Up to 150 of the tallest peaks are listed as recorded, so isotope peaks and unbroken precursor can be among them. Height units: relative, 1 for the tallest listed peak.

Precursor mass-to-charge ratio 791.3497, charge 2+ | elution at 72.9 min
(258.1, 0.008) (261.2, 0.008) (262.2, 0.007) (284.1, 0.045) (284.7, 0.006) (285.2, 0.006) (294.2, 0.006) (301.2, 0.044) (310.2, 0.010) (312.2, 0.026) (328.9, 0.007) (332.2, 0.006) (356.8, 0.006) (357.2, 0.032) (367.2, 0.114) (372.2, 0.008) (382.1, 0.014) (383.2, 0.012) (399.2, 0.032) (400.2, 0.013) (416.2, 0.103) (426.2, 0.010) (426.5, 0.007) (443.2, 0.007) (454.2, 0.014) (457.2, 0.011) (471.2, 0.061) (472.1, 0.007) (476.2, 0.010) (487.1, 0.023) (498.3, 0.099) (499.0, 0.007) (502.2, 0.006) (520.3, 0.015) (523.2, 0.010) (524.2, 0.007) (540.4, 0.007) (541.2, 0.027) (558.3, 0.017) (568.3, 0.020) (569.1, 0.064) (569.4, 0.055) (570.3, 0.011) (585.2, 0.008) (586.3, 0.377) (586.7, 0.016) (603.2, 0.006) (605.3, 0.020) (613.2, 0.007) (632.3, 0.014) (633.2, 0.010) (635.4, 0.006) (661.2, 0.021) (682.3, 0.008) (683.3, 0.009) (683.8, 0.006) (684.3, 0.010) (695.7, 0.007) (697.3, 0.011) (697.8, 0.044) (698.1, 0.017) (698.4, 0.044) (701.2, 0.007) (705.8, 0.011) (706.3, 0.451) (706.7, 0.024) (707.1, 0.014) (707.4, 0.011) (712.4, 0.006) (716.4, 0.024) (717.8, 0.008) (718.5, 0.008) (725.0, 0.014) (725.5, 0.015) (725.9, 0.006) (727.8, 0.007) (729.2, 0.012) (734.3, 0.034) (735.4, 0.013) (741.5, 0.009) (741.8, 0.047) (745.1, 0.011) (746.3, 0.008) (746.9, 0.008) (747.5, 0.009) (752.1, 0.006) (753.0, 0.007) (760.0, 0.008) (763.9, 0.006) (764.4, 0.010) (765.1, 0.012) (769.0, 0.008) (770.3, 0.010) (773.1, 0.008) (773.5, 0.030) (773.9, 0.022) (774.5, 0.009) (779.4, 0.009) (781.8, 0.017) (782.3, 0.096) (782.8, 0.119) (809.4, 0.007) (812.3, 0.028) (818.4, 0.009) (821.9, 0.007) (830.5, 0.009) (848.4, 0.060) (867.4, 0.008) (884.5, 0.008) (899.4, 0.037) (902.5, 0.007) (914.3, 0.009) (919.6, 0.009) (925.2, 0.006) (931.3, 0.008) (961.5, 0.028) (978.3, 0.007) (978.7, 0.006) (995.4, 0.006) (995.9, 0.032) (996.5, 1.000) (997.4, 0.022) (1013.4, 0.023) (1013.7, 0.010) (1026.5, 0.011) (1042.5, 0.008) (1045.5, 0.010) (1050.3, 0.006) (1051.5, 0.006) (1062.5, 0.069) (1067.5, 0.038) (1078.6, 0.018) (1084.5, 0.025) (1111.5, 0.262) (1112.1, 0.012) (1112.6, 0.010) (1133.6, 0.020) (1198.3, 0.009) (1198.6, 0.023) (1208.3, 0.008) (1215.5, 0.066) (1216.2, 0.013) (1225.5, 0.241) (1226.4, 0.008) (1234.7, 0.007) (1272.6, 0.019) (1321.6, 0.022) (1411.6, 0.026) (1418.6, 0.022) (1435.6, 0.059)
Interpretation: VAWNDPSNEAMGYK
P(correct): 0.99
Molecular formula: C69H100N18O23S
Monoisotopic mass: 1580.6929 Da
Error: -5.1 ppm
Share of listed intensity explained: 63%
Bond coverage: 12 of 13
Observed mass: 1580.685 Da
Residues whose order the peaks leave open: G12-Y13
Assigned peaks:
| m/z | ion |
|---|---|
| 357.2 | b3 |
| 367.2 | y3 |
| 471.2 | b4 |
| 472.1 | b4 isotope |
| 498.3 | y4 |
| 568.3 | b5-H2O |
| 586.3 | b5 |
| 698.4 | y6 |
| 706.3 | y12 2+ |
| 741.8 | y13 2+ |
| 782.3 | precursor-H2O 2+ |
| 812.3 | y7 |
| 899.4 | y8 |
| 996.5 | y9 |
| 997.4 | y9 isotope |
| 1013.4 | b9 |
| 1067.5 | b10-NH3 |
| 1084.5 | b10 |
| 1111.5 | y10 |
| 1198.6 | b11-NH3 |
| 1215.5 | b11 |
| 1225.5 | y11 |
| 1226.4 | y11 isotope |
| 1411.6 | y12 |
| 1418.6 | b13-NH3 |
| 1435.6 | b13 |

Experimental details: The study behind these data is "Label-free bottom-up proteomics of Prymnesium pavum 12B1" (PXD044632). Sample species: Prymnesium parvum. Recorded for this sample: strain: 12B1; material: lyophilized cell pellet; extract: tryptic peptides (urea/SDS lysate). Protein digestion was performed with trypsin. Fragment spectra were generated by CID and measured on Orbitrap Fusion. The fragment scans are low resolution (about ±0.5 m/z).